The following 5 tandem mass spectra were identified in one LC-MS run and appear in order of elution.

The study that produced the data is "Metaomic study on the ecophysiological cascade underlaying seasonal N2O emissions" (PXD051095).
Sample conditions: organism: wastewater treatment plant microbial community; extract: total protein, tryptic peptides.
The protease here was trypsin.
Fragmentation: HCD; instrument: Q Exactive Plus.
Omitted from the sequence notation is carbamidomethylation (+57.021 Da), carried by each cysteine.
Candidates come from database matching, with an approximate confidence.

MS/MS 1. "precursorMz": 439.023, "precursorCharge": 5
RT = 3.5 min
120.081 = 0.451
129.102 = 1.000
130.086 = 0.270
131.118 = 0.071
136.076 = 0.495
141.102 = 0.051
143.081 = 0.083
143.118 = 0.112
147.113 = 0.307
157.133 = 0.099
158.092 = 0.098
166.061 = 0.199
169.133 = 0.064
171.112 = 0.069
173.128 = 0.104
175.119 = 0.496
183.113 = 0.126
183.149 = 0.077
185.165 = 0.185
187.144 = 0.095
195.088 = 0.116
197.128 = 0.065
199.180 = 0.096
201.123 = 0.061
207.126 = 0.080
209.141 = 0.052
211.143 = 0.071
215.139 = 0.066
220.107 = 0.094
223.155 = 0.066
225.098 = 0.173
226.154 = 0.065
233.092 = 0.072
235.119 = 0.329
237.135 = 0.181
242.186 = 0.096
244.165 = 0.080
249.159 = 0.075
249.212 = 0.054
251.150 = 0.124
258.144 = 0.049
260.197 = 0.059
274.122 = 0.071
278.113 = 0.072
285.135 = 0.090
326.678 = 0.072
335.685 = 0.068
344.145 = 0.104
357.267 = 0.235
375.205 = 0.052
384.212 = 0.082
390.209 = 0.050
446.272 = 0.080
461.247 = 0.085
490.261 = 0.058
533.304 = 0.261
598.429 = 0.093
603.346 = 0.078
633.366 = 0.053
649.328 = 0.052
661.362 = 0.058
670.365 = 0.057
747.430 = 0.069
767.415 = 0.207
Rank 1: LVHGGSEVFHSHHPHSGTIR
Confidence: 0.90
Identified fragments:
120.081 = 0.451 F immonium
129.102 = 1.000 ?
130.086 = 0.270 ?
131.118 = 0.071 ?
136.076 = 0.495 ?
141.102 = 0.051 ?
143.081 = 0.083 ?
143.118 = 0.112 ?
147.113 = 0.307 ?
157.133 = 0.099 ?
158.092 = 0.098 y1-17
166.061 = 0.199 ?
169.133 = 0.064 ?
171.112 = 0.069 ?
173.128 = 0.104 ?
175.119 = 0.496 y1
183.113 = 0.126 ?
183.149 = 0.077 ?
185.165 = 0.185 a2
187.144 = 0.095 ?
195.088 = 0.116 ?
197.128 = 0.065 ?
199.180 = 0.096 ?
201.123 = 0.061 ?
207.126 = 0.080 ?
209.141 = 0.052 ?
211.143 = 0.071 ?
215.139 = 0.066 ?
220.107 = 0.094 ?
223.155 = 0.066 ?
225.098 = 0.173 ?
226.154 = 0.065 ?
233.092 = 0.072 ?
235.119 = 0.329 ?
237.135 = 0.181 ?
242.186 = 0.096 ?
244.165 = 0.080 ?
249.159 = 0.075 ?
249.212 = 0.054 ?
251.150 = 0.124 ?
258.144 = 0.049 ?
260.197 = 0.059 ?
274.122 = 0.071 ?
278.113 = 0.072 ?
285.135 = 0.090 ?
326.678 = 0.072 y6-18(2+)
335.685 = 0.068 y6(2+)
344.145 = 0.104 ?
357.267 = 0.235 ?
375.205 = 0.052 y7-18(2+)
384.212 = 0.082 y7(2+)
390.209 = 0.050 b8(2+)
446.272 = 0.080 y4
461.247 = 0.085 ?
490.261 = 0.058 ?
533.304 = 0.261 y5
598.429 = 0.093 ?
603.346 = 0.078 ?
633.366 = 0.053 ?
649.328 = 0.052 ?
661.362 = 0.058 ?
670.365 = 0.057 y6
747.430 = 0.069 ?
767.415 = 0.207 y7

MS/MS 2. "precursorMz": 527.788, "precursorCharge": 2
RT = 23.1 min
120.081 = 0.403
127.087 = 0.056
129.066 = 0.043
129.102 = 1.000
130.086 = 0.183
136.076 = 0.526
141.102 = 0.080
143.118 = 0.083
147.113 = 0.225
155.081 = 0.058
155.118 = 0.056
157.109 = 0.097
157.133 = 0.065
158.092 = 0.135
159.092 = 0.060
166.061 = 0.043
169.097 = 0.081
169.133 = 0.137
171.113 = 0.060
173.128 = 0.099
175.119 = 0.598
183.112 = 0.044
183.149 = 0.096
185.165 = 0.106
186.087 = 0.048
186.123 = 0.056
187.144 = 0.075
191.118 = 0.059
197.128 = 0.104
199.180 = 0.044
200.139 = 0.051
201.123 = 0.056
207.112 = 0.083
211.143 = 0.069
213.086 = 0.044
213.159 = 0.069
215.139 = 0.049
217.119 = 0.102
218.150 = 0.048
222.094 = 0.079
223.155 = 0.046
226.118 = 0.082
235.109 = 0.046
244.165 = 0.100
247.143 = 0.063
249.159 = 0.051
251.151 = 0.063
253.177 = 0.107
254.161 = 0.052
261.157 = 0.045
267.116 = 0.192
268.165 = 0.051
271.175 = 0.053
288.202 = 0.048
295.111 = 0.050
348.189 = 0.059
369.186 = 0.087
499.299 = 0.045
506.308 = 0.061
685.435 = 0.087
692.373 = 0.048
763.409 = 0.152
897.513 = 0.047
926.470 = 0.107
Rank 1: KYAGEAFLR
Confidence: 0.99
Identified fragments:
120.081 = 0.403 F immonium
127.087 = 0.056 ?
129.066 = 0.043 ?
129.102 = 1.000 ?
130.086 = 0.183 ?
136.076 = 0.526 Y immonium
141.102 = 0.080 ?
143.118 = 0.083 ?
147.113 = 0.225 ?
155.081 = 0.058 ?
155.118 = 0.056 ?
157.109 = 0.097 y1-18
157.133 = 0.065 ?
158.092 = 0.135 y1-17
159.092 = 0.060 ?
166.061 = 0.043 ?
169.097 = 0.081 ?
169.133 = 0.137 ?
171.113 = 0.060 ?
173.128 = 0.099 ?
175.119 = 0.598 y1
183.112 = 0.044 ?
183.149 = 0.096 ?
185.165 = 0.106 ?
186.087 = 0.048 ?
186.123 = 0.056 ?
187.144 = 0.075 ?
191.118 = 0.059 ?
197.128 = 0.104 ?
199.180 = 0.044 ?
200.139 = 0.051 ?
201.123 = 0.056 ?
207.112 = 0.083 ?
211.143 = 0.069 ?
213.086 = 0.044 ?
213.159 = 0.069 ?
215.139 = 0.049 ?
217.119 = 0.102 ?
218.150 = 0.048 ?
222.094 = 0.079 ?
223.155 = 0.046 ?
226.118 = 0.082 ?
235.109 = 0.046 ?
244.165 = 0.100 ?
247.143 = 0.063 ?
249.159 = 0.051 ?
251.151 = 0.063 ?
253.177 = 0.107 ?
254.161 = 0.052 ?
261.157 = 0.045 ?
267.116 = 0.192 ?
268.165 = 0.051 ?
271.175 = 0.053 y2-17
288.202 = 0.048 y2
295.111 = 0.050 ?
348.189 = 0.059 ?
369.186 = 0.087 ?
499.299 = 0.045 ?
506.308 = 0.061 y4
685.435 = 0.087 ?
692.373 = 0.048 y6
763.409 = 0.152 y7
897.513 = 0.047 ?
926.470 = 0.107 y8

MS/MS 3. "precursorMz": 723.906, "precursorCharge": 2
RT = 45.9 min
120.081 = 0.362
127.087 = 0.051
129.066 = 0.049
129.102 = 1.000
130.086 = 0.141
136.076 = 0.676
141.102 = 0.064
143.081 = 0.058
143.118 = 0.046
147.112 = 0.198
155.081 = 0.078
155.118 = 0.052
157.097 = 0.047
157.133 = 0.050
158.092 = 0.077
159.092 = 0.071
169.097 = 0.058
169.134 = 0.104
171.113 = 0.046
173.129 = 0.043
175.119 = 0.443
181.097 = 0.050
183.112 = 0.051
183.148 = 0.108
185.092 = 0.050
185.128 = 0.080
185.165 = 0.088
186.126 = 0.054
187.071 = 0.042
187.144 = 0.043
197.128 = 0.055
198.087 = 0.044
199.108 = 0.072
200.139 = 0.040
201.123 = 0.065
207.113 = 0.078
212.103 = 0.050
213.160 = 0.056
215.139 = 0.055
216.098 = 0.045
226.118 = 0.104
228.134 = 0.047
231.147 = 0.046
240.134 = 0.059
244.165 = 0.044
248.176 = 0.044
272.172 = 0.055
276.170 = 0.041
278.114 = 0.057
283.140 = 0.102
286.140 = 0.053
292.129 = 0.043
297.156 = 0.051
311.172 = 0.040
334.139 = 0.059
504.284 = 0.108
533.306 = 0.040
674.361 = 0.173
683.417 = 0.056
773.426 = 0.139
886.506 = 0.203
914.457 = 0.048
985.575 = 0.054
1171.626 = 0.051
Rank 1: KFDAVIVGAGGSGLR
Confidence: 0.90
Identified fragments:
120.081 = 0.362 F immonium
127.087 = 0.051 ?
129.066 = 0.049 ?
129.102 = 1.000 ?
130.086 = 0.141 ?
136.076 = 0.676 ?
141.102 = 0.064 ?
143.081 = 0.058 ?
143.118 = 0.046 ?
147.112 = 0.198 ?
155.081 = 0.078 ?
155.118 = 0.052 ?
157.097 = 0.047 ?
157.133 = 0.050 ?
158.092 = 0.077 y1-17
159.092 = 0.071 ?
169.097 = 0.058 ?
169.134 = 0.104 ?
171.113 = 0.046 ?
173.129 = 0.043 ?
175.119 = 0.443 y1
181.097 = 0.050 ?
183.112 = 0.051 ?
183.148 = 0.108 ?
185.092 = 0.050 ?
185.128 = 0.080 ?
185.165 = 0.088 ?
186.126 = 0.054 ?
187.071 = 0.042 ?
187.144 = 0.043 ?
197.128 = 0.055 ?
198.087 = 0.044 ?
199.108 = 0.072 ?
200.139 = 0.040 ?
201.123 = 0.065 ?
207.113 = 0.078 ?
212.103 = 0.050 ?
213.160 = 0.056 ?
215.139 = 0.055 ?
216.098 = 0.045 ?
226.118 = 0.104 ?
228.134 = 0.047 internal VGA
231.147 = 0.046 ?
240.134 = 0.059 ?
244.165 = 0.044 ?
248.176 = 0.044 a2
272.172 = 0.055 ?
276.170 = 0.041 b2
278.114 = 0.057 ?
283.140 = 0.102 ?
286.140 = 0.053 internal DAV
292.129 = 0.043 ?
297.156 = 0.051 ?
311.172 = 0.040 ?
334.139 = 0.059 internal FDA
504.284 = 0.108 ?
533.306 = 0.040 ?
674.361 = 0.173 y8
683.417 = 0.056 ?
773.426 = 0.139 y9
886.506 = 0.203 y10
914.457 = 0.048 ?
985.575 = 0.054 y11
1171.626 = 0.051 ?

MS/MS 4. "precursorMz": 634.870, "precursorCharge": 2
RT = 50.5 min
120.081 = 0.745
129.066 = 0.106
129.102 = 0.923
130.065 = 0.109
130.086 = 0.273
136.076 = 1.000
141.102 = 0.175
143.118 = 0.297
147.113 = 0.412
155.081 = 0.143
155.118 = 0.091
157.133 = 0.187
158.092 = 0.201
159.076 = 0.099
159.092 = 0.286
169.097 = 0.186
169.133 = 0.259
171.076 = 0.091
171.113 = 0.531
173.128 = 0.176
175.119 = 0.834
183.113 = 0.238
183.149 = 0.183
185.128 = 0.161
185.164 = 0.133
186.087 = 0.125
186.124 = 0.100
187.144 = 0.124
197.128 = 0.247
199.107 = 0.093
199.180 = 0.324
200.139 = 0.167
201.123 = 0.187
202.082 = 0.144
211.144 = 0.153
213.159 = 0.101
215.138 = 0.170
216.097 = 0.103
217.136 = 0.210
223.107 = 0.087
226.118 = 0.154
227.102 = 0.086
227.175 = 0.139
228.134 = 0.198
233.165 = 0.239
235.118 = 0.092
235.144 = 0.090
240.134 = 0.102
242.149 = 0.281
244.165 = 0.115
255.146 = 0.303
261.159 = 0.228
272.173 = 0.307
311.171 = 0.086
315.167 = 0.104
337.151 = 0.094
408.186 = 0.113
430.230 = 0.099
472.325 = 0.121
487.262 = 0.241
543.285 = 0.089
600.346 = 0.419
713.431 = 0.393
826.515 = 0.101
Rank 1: IGASNLLITNPR
Confidence: 0.99
Identified fragments:
120.081 = 0.745 ?
129.066 = 0.106 ?
129.102 = 0.923 ?
130.065 = 0.109 ?
130.086 = 0.273 ?
136.076 = 1.000 ?
141.102 = 0.175 ?
143.118 = 0.297 a2
147.113 = 0.412 ?
155.081 = 0.143 ?
155.118 = 0.091 ?
157.133 = 0.187 ?
158.092 = 0.201 y1-17
159.076 = 0.099 ?
159.092 = 0.286 ?
169.097 = 0.186 ?
169.133 = 0.259 ?
171.076 = 0.091 ?
171.113 = 0.531 b2
173.128 = 0.176 ?
175.119 = 0.834 y1
183.113 = 0.238 ?
183.149 = 0.183 ?
185.128 = 0.161 ?
185.164 = 0.133 ?
186.087 = 0.125 ?
186.124 = 0.100 ?
187.144 = 0.124 ?
197.128 = 0.247 ?
199.107 = 0.093 ?
199.180 = 0.324 ?
200.139 = 0.167 ?
201.123 = 0.187 ?
202.082 = 0.144 ?
211.144 = 0.153 ?
213.159 = 0.101 ?
215.138 = 0.170 ?
216.097 = 0.103 internal GAS
217.136 = 0.210 ?
223.107 = 0.087 ?
226.118 = 0.154 ?
227.102 = 0.086 ?
227.175 = 0.139 ?
228.134 = 0.198 ?
233.165 = 0.239 ?
235.118 = 0.092 ?
235.144 = 0.090 ?
240.134 = 0.102 ?
242.149 = 0.281 b3
244.165 = 0.115 ?
255.146 = 0.303 y2-17
261.159 = 0.228 ?
272.173 = 0.307 y2
311.171 = 0.086 b4-18
315.167 = 0.104 internal SNL
337.151 = 0.094 ?
408.186 = 0.113 ?
430.230 = 0.099 ?
472.325 = 0.121 ?
487.262 = 0.241 y4
543.285 = 0.089 ?
600.346 = 0.419 y5
713.431 = 0.393 y6
826.515 = 0.101 y7

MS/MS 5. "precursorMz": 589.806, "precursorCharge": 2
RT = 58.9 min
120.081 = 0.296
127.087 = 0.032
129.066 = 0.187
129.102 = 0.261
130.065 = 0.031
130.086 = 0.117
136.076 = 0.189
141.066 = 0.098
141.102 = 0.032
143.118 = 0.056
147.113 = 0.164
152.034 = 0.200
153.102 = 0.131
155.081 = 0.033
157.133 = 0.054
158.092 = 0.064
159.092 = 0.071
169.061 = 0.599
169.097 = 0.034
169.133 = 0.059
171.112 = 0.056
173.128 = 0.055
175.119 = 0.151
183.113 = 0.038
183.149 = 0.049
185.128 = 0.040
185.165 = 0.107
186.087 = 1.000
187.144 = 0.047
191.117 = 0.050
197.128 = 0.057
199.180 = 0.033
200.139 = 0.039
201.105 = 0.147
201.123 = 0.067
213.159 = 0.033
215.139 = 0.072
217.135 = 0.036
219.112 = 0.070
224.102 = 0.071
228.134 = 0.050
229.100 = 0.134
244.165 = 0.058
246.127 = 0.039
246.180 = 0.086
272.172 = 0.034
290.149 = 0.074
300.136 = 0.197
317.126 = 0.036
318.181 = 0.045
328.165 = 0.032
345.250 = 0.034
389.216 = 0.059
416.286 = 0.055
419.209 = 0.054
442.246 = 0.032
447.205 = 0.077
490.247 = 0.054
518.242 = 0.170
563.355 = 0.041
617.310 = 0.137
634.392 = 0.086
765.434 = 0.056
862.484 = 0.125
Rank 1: GQMPMAFAVVK
Confidence: 0.99
Identified fragments:
120.081 = 0.296 F immonium
127.087 = 0.032 ?
129.066 = 0.187 ?
129.102 = 0.261 y1-18
130.065 = 0.031 ?
130.086 = 0.117 y1-17
136.076 = 0.189 ?
141.066 = 0.098 ?
141.102 = 0.032 ?
143.118 = 0.056 internal AV-28
147.113 = 0.164 y1
152.034 = 0.200 ?
153.102 = 0.131 ?
155.081 = 0.033 ?
157.133 = 0.054 ?
158.092 = 0.064 a2
159.092 = 0.071 ?
169.061 = 0.599 b2-17
169.097 = 0.034 ?
169.133 = 0.059 ?
171.112 = 0.056 internal AV
173.128 = 0.055 ?
175.119 = 0.151 ?
183.113 = 0.038 ?
183.149 = 0.049 ?
185.128 = 0.040 ?
185.165 = 0.107 ?
186.087 = 1.000 b2
187.144 = 0.047 ?
191.117 = 0.050 internal AF-28
197.128 = 0.057 ?
199.180 = 0.033 ?
200.139 = 0.039 ?
201.105 = 0.147 internal MP-28
201.123 = 0.067 ?
213.159 = 0.033 ?
215.139 = 0.072 ?
217.135 = 0.036 ?
219.112 = 0.070 internal AF
224.102 = 0.071 ?
228.134 = 0.050 ?
229.100 = 0.134 internal MP
244.165 = 0.058 ?
246.127 = 0.039 ?
246.180 = 0.086 y2
272.172 = 0.034 ?
290.149 = 0.074 internal AFA
300.136 = 0.197 internal PMA
317.126 = 0.036 b3
318.181 = 0.045 internal FAV
328.165 = 0.032 ?
345.250 = 0.034 y3
389.216 = 0.059 internal AFAV
416.286 = 0.055 y4
419.209 = 0.054 ?
442.246 = 0.032 ?
447.205 = 0.077 internal PMAF
490.247 = 0.054 ?
518.242 = 0.170 internal PMAFA
563.355 = 0.041 y5
617.310 = 0.137 internal PMAFAV
634.392 = 0.086 y6
765.434 = 0.056 y7
862.484 = 0.125 y8